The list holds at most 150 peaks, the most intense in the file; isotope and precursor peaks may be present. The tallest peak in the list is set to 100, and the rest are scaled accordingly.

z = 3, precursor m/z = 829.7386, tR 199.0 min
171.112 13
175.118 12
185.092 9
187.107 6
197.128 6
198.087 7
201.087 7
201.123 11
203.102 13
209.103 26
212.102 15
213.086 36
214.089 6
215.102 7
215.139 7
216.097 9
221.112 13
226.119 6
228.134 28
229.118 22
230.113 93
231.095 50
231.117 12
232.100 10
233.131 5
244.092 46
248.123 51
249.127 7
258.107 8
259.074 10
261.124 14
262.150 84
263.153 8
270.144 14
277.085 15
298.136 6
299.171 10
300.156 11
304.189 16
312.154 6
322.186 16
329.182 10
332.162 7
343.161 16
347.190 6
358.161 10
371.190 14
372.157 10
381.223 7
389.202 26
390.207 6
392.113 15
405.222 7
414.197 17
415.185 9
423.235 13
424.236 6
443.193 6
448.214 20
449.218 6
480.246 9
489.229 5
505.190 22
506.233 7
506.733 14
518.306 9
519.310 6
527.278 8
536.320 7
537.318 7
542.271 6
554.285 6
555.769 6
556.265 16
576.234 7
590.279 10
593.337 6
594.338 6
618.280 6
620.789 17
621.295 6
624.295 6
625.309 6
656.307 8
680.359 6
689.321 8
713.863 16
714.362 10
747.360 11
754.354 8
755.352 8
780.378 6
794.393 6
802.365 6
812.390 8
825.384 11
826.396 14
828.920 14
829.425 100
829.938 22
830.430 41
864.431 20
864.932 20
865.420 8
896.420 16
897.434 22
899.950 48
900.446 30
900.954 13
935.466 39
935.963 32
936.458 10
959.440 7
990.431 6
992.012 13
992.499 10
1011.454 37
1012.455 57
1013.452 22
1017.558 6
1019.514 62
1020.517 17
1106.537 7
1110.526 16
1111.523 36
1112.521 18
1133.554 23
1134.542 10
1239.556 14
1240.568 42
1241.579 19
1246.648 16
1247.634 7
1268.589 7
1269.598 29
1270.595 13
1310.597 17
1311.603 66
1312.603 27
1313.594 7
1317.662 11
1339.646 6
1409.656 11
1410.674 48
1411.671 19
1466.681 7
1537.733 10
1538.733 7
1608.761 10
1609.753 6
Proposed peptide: LDEM(+15.99)LAAATEPTLRPDIADADSR
Reliability: confident
Mods: oxidation on M4 | Elemental formula: C103H171N29O40S | Error: -0.8 ppm | Cleavages seen: 12 of 22 | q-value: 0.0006 | Observed mass: 2486.194 Da | Order not fixed by the main ion series: L1-D2, A8-E10, P11-R14, P15-D16, I17-D19, A20-D21
Fragment assignments:
262.150,y(2)
899.950,y(17)^2+
935.466,y(18)^2+
935.963,y(18)^2+ isotope
900.446,y(17)^2+ isotope
229.118,b(2)
505.190,b(4)
864.932,y(16)^2+ isotope
448.214,y(4)
864.431,y(16)^2+
713.863,y(13)^2+
900.954,y(17)^2+ 2nd isotope
992.012,y(19)^2+
175.118,y(1)
201.123,a(2)
747.360,y(7)
714.362,y(13)^2+ isotope
358.161,b(3)
936.458,y(18)^2+ 2nd isotope
216.097,y(4)-NH3^2+
263.153,y(2) isotope
689.321,b(6)
959.440,y(9)
449.218,y(4) isotope
618.280,b(5)
554.285,b(5)-CH4SO

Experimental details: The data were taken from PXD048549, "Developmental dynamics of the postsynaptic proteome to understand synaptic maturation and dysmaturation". Organisms in this study: Callithrix jacchus and Mus musculus. Sample details: health: normal; time: adult; extract: postsynaptic density fraction. Digestion of the proteins employed trypsin. Spectra were acquired by HCD fragmentation; the instrument was Q Exactive HF-X.